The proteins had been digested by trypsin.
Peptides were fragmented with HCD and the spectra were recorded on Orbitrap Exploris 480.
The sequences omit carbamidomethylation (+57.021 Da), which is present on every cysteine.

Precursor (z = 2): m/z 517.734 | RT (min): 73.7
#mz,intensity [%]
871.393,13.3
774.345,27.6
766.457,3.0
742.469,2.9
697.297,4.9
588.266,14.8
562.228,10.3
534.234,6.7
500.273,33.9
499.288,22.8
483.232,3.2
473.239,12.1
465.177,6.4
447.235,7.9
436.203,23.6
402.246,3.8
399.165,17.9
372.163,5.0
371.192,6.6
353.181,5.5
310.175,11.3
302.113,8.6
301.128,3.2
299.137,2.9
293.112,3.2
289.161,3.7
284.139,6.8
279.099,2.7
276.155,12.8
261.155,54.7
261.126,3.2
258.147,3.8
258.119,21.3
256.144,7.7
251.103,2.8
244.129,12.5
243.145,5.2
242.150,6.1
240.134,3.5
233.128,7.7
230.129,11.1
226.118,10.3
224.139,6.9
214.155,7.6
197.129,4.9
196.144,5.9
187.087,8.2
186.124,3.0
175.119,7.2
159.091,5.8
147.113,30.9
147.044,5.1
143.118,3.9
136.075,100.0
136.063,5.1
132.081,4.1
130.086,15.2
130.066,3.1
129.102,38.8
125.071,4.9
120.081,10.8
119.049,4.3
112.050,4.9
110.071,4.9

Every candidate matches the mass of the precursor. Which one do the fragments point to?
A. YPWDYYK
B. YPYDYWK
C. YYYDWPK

Choose A, YPWDYYK.

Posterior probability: 99%
Explained peaks:
147.113  y1
310.175  y2
473.239  y3
588.266  y4
774.345  y5
871.393  y6
436.203  y6 2+
261.126  b2
562.228  b4
129.102  y1-H2O
130.086  y1-NH3
233.128  a2
534.234  a4
399.165  int PWD
465.177  int WDY
136.075  immonium Y
159.091  immonium W